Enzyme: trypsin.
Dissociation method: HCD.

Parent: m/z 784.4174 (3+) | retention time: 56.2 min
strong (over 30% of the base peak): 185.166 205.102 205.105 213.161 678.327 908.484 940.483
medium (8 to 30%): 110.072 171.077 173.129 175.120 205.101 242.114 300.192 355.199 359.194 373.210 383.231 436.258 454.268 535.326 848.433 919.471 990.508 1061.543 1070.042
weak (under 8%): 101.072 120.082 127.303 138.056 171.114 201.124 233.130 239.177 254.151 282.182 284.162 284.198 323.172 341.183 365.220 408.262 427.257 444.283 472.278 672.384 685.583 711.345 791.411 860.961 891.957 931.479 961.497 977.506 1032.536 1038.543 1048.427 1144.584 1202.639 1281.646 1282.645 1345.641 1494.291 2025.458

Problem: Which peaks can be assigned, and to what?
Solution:
y1	175.120
y6	678.327
y7	791.411
y8	848.433
y9	919.471
y10	990.508
y11	1061.543
y13	1345.641
y17++	891.957
y18++	940.483
y21++	1070.042
b2	213.161
b3	300.192
b5	472.278
b21++	1038.543
y12-CH4SO	1144.584
y13-CH4SO	1281.646
y18-CH4SO++	908.484
y18-H2O++	931.479
b3-H2O	282.182
b4-H2O	383.231
b5-H2O	454.268
a2	185.166
a5	444.283
int(GI)	171.114
int(LS-CO)	173.129
int(LS)	201.124
int(PPQ)	323.172
int(GIPS)	355.199
int(LSTA)	373.210
int(PPQL)	436.258
int(PPQLV)	535.326
int(PPQLVH)	672.384
Q immonium	101.072
H immonium	110.072
y13-CH4SO iso1	1282.645

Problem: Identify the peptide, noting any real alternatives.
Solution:
1. VLSTAPPQLVHM[Oxidation]AAAGIPSMSTR - confident